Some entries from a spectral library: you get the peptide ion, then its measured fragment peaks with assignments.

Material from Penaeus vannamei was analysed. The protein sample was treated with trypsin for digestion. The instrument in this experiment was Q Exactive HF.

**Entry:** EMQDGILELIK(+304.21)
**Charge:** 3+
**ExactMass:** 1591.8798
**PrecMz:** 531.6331
M/Z | Int. | assignment
916.409 | 3 | b8+
806.530 | 3 | y4+
787.365 | 4 | b7+
769.360 | 2 | b7-H2O+
706.470 | 2 | 
677.484 | 11 | y3+
674.281 | 8 | b6+
657.280 | 3 | 
656.264 | 6 | b6-H2O+
646.283 | 3 | a6+
628.278 | 3 | 
610.258 | 2 | 
607.405 | 2 | 
564.401 | 35 | y2+
563.397 | 2 | 
561.197 | 3 | b5+
546.228 | 2 | 
543.185 | 14 | b5-H2O+
528.268 | 3 | 
510.255 | 3 | 
508.334 | 3 | y6-NH3++
503.382 | 5 | 
486.165 | 4 | b4-H2O+
474.758 | 3 | 
451.317 | 100 | y1+
450.316 | 6 | 
433.264 | 4 | 
420.239 | 2 | 
418.293 | 58 | 
417.304 | 3 | 
415.183 | 3 | 
414.201 | 3 | int QDGI
397.173 | 6 | 
390.297 | 6 | 
386.204 | 2 | 
376.244 | 2 | 
375.132 | 2 | int MQD
372.179 | 2 | 
371.138 | 9 | b3-H2O+
369.178 | 4 | 
368.192 | 2 | 
357.130 | 2 | 
356.218 | 3 | int ILE
351.169 | 2 | 
346.217 | 2 | 
338.207 | 2 | int ILE-H2O
329.134 | 6 | 
323.220 | 2 | 
310.211 | 2 | 
305.210 | 15 | tag ion
301.416 | 2 | 
301.114 | 6 | int QDG
286.139 | 6 | int DGI
282.704 | 6 | y2++
260.106 | 3 | 
255.086 | 4 | 
253.080 | 9 | 
244.091 | 4 | 
243.134 | 15 | 
243.081 | 5 | b2-H2O+
233.132 | 3 | 
233.095 | 4 | a2+
227.175 | 2 | 
221.194 | 2 | 
219.193 | 27 | 
215.140 | 7 | 
215.121 | 2 | 
215.085 | 3 | 
211.145 | 2 | 
203.184 | 4 | 
201.183 | 23 | 
199.181 | 8 | 
197.128 | 3 | 
187.145 | 3 | 
185.092 | 4 | 
175.119 | 3 | 
167.082 | 7 | 
163.110 | 5 | 
163.098 | 5 | 
162.095 | 2 | 
161.110 | 2 | 
160.088 | 6 | 
159.104 | 3 | 
158.081 | 5 | 
157.097 | 3 | 
156.076 | 2 | 
153.108 | 4 | 
147.111 | 5 | 
145.110 | 3 | 
145.099 | 11 | 
143.101 | 7 | 
141.094 | 5 | 
139.087 | 2 | 
136.076 | 5 | 
130.065 | 4 | 
129.102 | 3 | 
110.071 | 5 | 
102.055 | 12 | a1+
101.071 | 5 | Imm-Q
100.113 | 3 | 
$$$$
Estimated probability: 99%

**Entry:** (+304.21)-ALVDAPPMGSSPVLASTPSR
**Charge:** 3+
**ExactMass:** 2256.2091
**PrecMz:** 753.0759
M/Z | Int. | assignment
1386.704 | 18 | y14+
1312.671 | 4 | b11-H2O+
1289.649 | 6 | y13+
1199.663 | 5 | 
1158.610 | 19 | y12+
1101.590 | 7 | y11+
1099.591 | 4 | 
1090.492 | 4 | 
1014.566 | 8 | y10+
990.538 | 4 | 
974.522 | 5 | 
972.516 | 5 | 
927.526 | 53 | y9+
921.426 | 4 | 
913.438 | 4 | 
912.434 | 4 | 
910.494 | 4 | y9-NH3+
873.450 | 5 | 
871.516 | 7 | b6+
840.378 | 7 | 
830.473 | 10 | y8+
804.438 | 11 | 
774.463 | 100 | b5+
773.458 | 4 | 
746.462 | 5 | 
742.383 | 27 | y15++
733.376 | 5 | y15-H2O++
731.404 | 29 | y7+
730.365 | 6 | 
724.692 | 4 | 
724.368 | 9 | 
719.440 | 17 | 
709.682 | 7 | 
704.018 | 5 | 
703.423 | 74 | b4+
697.827 | 5 | 
693.855 | 6 | y14++
673.341 | 14 | 
671.327 | 5 | 
629.324 | 4 | 
618.320 | 30 | y6+
588.397 | 13 | b3+
547.284 | 20 | y5+
539.227 | 5 | 
489.327 | 37 | b2+
484.787 | 4 | 
464.266 | 5 | y9++
461.334 | 5 | a2+
460.249 | 9 | y4+
452.198 | 9 | 
451.316 | 9 | 
436.260 | 17 | 
432.305 | 4 | 
418.290 | 53 | 
390.297 | 6 | 
387.733 | 17 | 
387.152 | 5 | 
383.174 | 11 | int PPMG
376.242 | 32 | 
359.202 | 13 | y3+
355.143 | 4 | 
352.213 | 8 | 
342.177 | 7 | y3-NH3+
326.152 | 6 | int PPM
323.216 | 8 | 
310.212 | 6 | int PVL
305.206 | 16 | 
304.221 | 5 | 
294.701 | 5 | 
284.160 | 5 | int SPV
284.124 | 7 | int DAP
253.079 | 14 | 
242.114 | 4 | 
223.200 | 7 | 
221.194 | 12 | 
219.193 | 11 | 
215.102 | 7 | int VD
205.189 | 4 | 
203.183 | 11 | 
201.183 | 11 | 
201.123 | 4 | 
201.105 | 4 | 
197.128 | 20 | int PV
185.091 | 7 | int SP
175.119 | 16 | y1+
169.133 | 21 | int PV-CO
163.111 | 6 | 
160.088 | 4 | 
159.104 | 5 | 
157.097 | 8 | int SP-CO
156.077 | 4 | 
149.116 | 7 | 
147.110 | 15 | 
145.100 | 7 | 
143.100 | 4 | 
141.093 | 14 | 
139.087 | 9 | 
136.076 | 10 | 
110.071 | 10 | 
104.053 | 4 | Imm-M
$$$$
Estimated probability: 99%